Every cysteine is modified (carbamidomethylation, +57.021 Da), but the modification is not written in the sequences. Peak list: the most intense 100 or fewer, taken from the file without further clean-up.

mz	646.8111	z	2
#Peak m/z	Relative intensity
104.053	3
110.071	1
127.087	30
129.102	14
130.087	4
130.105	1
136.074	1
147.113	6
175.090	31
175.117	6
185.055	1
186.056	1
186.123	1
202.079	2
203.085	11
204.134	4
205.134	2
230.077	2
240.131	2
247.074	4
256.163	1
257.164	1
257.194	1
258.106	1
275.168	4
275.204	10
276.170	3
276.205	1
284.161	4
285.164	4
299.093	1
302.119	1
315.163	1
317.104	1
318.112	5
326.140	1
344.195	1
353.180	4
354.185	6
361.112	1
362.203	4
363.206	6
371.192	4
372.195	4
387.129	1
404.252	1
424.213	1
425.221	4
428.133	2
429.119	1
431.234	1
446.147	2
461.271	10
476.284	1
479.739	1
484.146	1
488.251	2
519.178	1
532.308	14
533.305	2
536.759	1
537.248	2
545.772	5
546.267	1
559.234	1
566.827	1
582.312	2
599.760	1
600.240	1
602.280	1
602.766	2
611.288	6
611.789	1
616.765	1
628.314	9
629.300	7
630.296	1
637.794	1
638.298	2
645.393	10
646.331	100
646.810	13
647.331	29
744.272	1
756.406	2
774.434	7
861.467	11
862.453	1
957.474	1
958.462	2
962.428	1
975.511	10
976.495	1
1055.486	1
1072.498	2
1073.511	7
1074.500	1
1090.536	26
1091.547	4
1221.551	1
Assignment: AMDNSEIAGEKK
Estimated confidence: firm, 99%
Modified residues: none | Elemental formula: C52H89N15O21S | Calculated mass: 1291.6078 Da | Precursor error: -0.1 ppm | Intensity explained: 42% | Bonds covered: 10 of 11 | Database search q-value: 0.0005 | Protein match: MICOS complex subunit Mic60 (Immt, Q8CAQ8) | Protein positions: 258-269 | Peptide ends: one end was not made by the enzyme | Stretches of unproven order: E6-I7
Peak annotations:
104.053: M immonium
129.102: y1-H2O
130.087: y1-NH3
130.105: y1-H2O M+1
147.113: y1
175.090: a2
203.085: b2
230.077: internal DN
247.074: internal MD
258.106: internal AGE
275.204: y2
276.205: y2 M+1
315.163: internal GEK
318.112: b3
371.192: internal EIAG
404.252: y3
431.234: y8++
461.271: y4
479.739: y9-NH3++
532.308: y5
545.772: y10++
602.280: y11-H2O++
611.288: y11++
611.789: y11++ M+1
638.298: precursor-NH3++
646.810: precursor++
774.434: y7
861.467: y8
975.511: y9
1073.511: y10-NH3
1090.536: y10
1091.547: y10 M+1

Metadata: The analysed material came from Mus musculus. Recorded for this sample: genotype: wild type; material: heart; extract: integral membrane fraction (carbonate-extracted); time: adult. Digestion enzyme: trypsin.